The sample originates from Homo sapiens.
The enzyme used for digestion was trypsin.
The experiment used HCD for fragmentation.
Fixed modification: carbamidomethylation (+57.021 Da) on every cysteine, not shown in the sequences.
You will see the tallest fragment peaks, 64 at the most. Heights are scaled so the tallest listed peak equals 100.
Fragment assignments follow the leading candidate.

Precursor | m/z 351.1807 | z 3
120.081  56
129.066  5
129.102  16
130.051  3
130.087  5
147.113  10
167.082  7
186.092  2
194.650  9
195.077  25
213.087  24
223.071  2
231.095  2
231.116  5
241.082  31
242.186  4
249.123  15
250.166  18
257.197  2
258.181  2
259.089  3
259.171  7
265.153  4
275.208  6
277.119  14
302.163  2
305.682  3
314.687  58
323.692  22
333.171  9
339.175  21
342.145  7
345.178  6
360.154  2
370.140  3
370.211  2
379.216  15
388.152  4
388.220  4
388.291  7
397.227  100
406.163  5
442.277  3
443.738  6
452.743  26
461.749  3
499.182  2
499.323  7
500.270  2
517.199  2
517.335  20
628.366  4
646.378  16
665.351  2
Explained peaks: imm(F) at 120.081 | y1-H2O+ at 129.102 | y1-NH3+ at 130.087 | y1+ at 147.113 | y3++ at 194.650 | a2+ at 231.095 | b2-H2O+ at 241.082 | int(LK) at 242.186 | int(Q[+0.9840]F-CO) at 249.123 | y4-H2O++ at 250.166 | y2-H2O+ at 257.197 | y2-NH3+ at 258.181 | y4++ at 259.171 | y6+++ at 265.153 | y2+ at 275.208 | int(Q[+0.9840]F) at 277.119 | y5-H2O++ at 314.687 | y5++ at 323.692 | p-H2O+++ at 345.178 | b3-H2O+ at 388.152 | y6-H2O++ at 388.220 | y3+ at 388.291 | y6++ at 397.227 | b3+ at 406.163 | y7-H2O++ at 452.743 | y7++ at 461.749 | y4-H2O+ at 499.323 | int(EELK) at 500.270 | b4-H2O+ at 517.199 | y4+ at 517.335 | y5-H2O+ at 628.366 | y5+ at 646.378
First choice: EQ[+0.9840]FEELKK - near certain, 99%
Calculated monoisotopic mass: 1050.5233 Da | Matched intensity: 76% | Protein match: Rabenosyn-5 (RBSN, Q9H1K0) | Neutral mass: 1050.520 Da